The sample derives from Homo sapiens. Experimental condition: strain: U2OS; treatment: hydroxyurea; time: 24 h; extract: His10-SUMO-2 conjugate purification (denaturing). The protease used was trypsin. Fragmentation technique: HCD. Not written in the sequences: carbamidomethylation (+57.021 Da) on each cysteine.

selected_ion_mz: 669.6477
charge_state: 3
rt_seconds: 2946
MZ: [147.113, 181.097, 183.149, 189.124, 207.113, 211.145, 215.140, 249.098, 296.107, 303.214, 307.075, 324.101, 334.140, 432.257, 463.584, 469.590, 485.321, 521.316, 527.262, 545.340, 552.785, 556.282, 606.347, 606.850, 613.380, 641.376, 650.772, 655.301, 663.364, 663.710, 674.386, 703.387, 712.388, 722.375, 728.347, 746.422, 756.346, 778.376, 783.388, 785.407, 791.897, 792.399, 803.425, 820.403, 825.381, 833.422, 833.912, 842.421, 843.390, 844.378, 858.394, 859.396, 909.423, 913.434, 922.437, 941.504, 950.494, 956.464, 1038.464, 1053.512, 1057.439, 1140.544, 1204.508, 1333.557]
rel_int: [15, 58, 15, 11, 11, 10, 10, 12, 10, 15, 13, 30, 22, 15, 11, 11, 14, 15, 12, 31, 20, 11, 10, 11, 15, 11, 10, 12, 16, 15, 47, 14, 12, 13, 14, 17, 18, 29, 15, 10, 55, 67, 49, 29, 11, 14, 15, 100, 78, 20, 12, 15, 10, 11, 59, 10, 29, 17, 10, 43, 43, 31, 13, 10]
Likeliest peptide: YCTPRYSEFEELERK
Confidence: near certain, 99%
Modifications: only the fixed ones; Elemental formula: C88H131N23O29S; Monoisotopic mass: 2005.9204 Da; Error: +0.4 ppm; Intensity explained: 46%; Protein: Lysine-specific demethylase 4A (KDM4A, O75164); Position in protein: 106-120; Protein's organism: Homo sapiens
Interpreted peaks:
m/z 147.113: y1
m/z 303.214: y2
m/z 432.257: y3
m/z 545.340: y4
m/z 674.386: y5
m/z 803.425: y6
m/z 950.494: y7
m/z 791.897: y12++
m/z 842.421: y13++
m/z 922.437: y14++
m/z 324.101: b2
m/z 1057.439: b8
m/z 1204.508: b9
m/z 1333.557: b10
m/z 783.388: y12-NH3++
m/z 833.422: y13-H2O++
m/z 833.912: y13-NH3++
m/z 913.434: y14-H2O++
m/z 296.107: a2
m/z 792.399: y12++ isotope